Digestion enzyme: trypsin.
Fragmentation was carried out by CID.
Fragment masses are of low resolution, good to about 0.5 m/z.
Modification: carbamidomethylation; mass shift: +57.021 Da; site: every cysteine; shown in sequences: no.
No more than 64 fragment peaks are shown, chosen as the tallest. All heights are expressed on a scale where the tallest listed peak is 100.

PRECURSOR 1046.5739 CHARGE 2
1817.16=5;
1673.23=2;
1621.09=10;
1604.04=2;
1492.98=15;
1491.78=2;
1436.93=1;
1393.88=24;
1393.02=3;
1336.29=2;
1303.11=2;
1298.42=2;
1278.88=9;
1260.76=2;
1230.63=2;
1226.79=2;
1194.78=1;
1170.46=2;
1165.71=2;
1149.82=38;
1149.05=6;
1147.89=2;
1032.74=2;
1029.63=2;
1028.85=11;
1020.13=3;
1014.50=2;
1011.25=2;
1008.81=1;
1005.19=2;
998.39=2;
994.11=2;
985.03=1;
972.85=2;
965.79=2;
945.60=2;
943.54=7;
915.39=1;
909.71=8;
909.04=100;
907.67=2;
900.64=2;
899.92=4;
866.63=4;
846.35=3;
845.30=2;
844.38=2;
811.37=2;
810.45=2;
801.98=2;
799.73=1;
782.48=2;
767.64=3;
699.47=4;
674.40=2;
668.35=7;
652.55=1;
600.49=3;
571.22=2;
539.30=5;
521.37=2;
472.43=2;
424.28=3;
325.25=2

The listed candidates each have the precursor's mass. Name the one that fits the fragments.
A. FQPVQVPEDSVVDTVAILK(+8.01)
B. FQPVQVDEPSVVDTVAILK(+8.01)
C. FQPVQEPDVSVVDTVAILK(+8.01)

Which one? B, FQPVQVDEPSVVDTVAILK(+8.01). Matching the b and y ions to the spectrum gives 15 for A, 18 for B and 13 for C.

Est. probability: 99%
What each peak is: [(472.43, "b4"), (600.49, "b5"), (652.55, "y6"), (699.47, "b6"), (767.64, "y7"), (801.98, "y15-H2O^2"), (811.37, "y15^2"), (866.63, "y8"), (909.04, "y17^2"), (943.54, "b8"), (1149.82, "y11"), (1278.88, "y12"), (1393.88, "y13"), (1492.98, "y14"), (1604.04, "y15-NH3"), (1621.09, "y15"), (1817.16, "y17")]